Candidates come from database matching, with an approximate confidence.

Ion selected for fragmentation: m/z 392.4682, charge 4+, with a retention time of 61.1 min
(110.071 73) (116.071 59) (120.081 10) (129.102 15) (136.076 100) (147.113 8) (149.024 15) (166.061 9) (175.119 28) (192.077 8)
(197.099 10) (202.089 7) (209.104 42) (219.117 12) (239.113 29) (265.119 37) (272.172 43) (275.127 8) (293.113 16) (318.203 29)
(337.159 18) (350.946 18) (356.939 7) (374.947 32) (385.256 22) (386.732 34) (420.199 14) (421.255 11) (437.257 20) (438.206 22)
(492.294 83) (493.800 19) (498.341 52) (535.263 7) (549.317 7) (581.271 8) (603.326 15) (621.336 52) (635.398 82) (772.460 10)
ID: AHQTE[Methyl]LTHHLLPR (confidence 90%)
PTMs: methylation on E5 | Formula: C69H111N23O19 | Intensity explained: 51% | Source protein: Cytochrome b-c1 complex subunit 7, mitochondrial (QCR7, P00128) | Residues: 78-90 | Residues whose order the peaks leave open: A1-H2
Ion assignments:
mz,ion
175.119,y1
272.172,y2
385.256,y3
498.341,y4
635.398,y5
318.203,y5 2+
772.460,y6
386.732,y6 2+
437.257,y7 2+
493.800,y8 2+
209.104,b2
337.159,b3
438.206,b4
581.271,b5
535.263,b9 2+
420.199,b4-H2O
239.113,int(TH)
275.127,int(HH)
110.071,Imm-H

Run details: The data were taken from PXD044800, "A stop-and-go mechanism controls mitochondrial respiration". The sample was obtained from Saccharomyces cerevisiae. Sample details: material: mitochondria. Protein digestion was performed with trypsin. The peptides were measured on Orbitrap Exploris 480.